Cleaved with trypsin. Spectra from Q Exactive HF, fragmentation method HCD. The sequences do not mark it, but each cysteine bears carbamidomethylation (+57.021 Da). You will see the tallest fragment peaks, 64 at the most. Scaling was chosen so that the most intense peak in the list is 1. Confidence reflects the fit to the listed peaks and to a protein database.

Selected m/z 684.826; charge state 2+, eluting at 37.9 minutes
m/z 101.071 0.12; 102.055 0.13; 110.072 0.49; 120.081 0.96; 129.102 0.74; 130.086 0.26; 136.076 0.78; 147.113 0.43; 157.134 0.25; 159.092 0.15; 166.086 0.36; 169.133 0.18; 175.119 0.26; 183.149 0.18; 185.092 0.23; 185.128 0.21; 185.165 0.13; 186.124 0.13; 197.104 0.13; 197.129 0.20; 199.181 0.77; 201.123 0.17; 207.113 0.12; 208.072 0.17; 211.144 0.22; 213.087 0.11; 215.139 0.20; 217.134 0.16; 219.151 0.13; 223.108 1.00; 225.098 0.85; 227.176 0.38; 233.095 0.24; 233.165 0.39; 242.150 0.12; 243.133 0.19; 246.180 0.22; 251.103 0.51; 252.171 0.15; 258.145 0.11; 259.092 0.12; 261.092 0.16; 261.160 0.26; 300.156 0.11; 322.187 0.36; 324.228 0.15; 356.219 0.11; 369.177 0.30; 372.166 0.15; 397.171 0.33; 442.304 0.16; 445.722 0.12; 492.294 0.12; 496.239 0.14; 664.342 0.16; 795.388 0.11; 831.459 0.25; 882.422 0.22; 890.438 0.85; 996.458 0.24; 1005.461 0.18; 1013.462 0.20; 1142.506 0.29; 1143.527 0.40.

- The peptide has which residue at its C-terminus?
  That is arginine (R).

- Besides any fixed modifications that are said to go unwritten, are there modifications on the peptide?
  No.

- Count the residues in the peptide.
  Peptide length = 11 residues.

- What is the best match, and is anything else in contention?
  SYIDPEINDFR
P(correct): 0.99

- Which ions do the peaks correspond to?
  E immonium = 102.055; F immonium = 120.081; Y immonium = 136.076; y1 = 175.119; a2 = 223.108; b2-H2O = 233.095; b2 = 251.103; y2 = 322.187; y7++ = 445.722; y5 = 664.342; y7 = 890.438; y8 = 1005.461

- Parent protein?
  V-type proton ATPase subunit D (VMA8, P32610), residues 111 to 121.

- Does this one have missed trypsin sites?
  No, none.